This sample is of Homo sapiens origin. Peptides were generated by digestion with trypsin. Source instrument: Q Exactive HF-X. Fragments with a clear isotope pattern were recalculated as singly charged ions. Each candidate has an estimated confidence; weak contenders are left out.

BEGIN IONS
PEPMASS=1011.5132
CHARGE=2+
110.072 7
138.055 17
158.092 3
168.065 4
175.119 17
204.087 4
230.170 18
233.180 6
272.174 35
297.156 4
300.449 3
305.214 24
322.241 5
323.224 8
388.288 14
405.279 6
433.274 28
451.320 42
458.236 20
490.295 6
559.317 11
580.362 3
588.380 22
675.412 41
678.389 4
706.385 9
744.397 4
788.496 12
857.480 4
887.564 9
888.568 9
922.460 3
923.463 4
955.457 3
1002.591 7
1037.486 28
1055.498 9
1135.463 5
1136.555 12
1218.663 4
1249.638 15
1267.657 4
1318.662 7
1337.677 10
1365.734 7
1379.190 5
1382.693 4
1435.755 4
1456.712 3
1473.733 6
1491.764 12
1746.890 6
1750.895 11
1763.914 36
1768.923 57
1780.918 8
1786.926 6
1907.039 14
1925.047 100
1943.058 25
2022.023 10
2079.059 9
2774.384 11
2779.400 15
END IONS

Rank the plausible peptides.
1. (tmtpro)-QGS(ph)FSEDVISHK(tmtpro) (99%)

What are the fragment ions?
  451.320 y1
  675.412 y3
  433.274 b1
  1037.486 b7-H3PO4
  305.214 whole tag
  588.380 y2
  1249.638 b9-H3PO4
  1136.555 b8-H3PO4
  788.496 y4
  559.317 b3-H3PO4
  2022.023 prec
  888.568 y5 iso1
  887.564 y5
  706.385 b4-H3PO4
  1002.591 y6
  110.072 H immonium
  1365.734 y9
  1473.733 b11-H3PO4
  490.295 b2
  405.279 a1
  1135.463 b7
  1218.663 y8
  922.460 b6-H3PO4

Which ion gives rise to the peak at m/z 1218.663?
Ion: y8. m/z: 1218.663. Corresponds to the last 8 residues (SEDVISHK), charge 1+.

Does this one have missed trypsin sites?
Count: 0.

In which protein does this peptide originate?
Microtubule-actin cross-linking factor 1, isoforms 1/2/3/4/5 (MACF1, Q9UPN3), residues 3925 to 3936.

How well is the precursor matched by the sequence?
The m/z should be 1011.5131 in theory, so the error is +0.1 ppm.